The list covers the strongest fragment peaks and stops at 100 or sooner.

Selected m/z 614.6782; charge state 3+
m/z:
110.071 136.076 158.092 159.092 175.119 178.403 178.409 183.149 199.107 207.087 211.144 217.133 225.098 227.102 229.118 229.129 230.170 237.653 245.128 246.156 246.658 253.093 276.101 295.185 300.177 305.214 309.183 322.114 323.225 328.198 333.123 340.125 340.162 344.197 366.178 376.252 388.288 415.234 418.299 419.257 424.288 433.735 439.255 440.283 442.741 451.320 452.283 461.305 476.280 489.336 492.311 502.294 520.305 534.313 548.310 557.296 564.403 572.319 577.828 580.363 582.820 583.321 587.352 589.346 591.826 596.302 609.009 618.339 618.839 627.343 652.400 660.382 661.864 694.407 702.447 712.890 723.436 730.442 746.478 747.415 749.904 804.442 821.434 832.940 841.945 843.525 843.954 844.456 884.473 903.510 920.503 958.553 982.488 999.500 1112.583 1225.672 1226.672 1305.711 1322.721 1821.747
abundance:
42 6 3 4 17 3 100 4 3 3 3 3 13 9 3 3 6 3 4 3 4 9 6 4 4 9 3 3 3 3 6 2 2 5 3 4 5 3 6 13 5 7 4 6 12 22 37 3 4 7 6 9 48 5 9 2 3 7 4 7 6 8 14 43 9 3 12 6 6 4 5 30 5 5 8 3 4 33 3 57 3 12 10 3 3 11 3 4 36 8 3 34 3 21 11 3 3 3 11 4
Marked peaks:
immonium H	110.071
y1-NH3	158.092
y1	175.119
PL-CO internal	183.149
TP internal	199.107
HS-H2O internal	207.087
PL internal	211.144
PF-CO internal	217.133
HS internal	225.098
LD internal	229.118
y2-NH3	229.129
PF internal	245.128
y2	246.156
DH internal	253.093
intact tag	305.214
DHS-H2O internal	322.114
y3-NH3	328.198
DHS internal	340.125
PFV internal	344.197
LDH internal	366.178
APFV internal	415.234
b1	419.257
y8-H2O++	433.735
PLLD internal	439.255
y8++	442.741
a2	492.311
b2-H2O	502.294
b2	520.305
b7++	548.310
y5-NH3	572.319
b8-H2O++	582.820
b8-H2O++ 13C	583.321
y5	589.346
b8++	591.826
precursor-NH3+++	609.009
b9-H2O++	618.339
b9-H2O++ 13C	618.839
b9++	627.343
y6	660.382
y12++	661.864
a4	702.447
b4	730.442
y7	747.415
b5	843.525
y8	884.473
b6	958.553
y9	999.500
y10	1112.583
y11	1225.672
y11 13C	1226.672
y12	1322.721
Candidate peptides:
  (+304.21)-NTPLLDHSAPFVAR, 99%
Calculated monoisotopic mass: 1841.0120 Da; Error: +0.4 ppm; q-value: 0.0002; Source protein: Protein phosphatase 1 regulatory subunit 37 (PPP1R37, O75864); Protein positions: 200-213; Precursor neutral mass: 1841.013 Da

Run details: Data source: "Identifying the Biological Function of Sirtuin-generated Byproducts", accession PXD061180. The sample was prepared from Homo sapiens. The digestion used trypsin. Fragmentation: HCD; instrument: Orbitrap Fusion Lumos.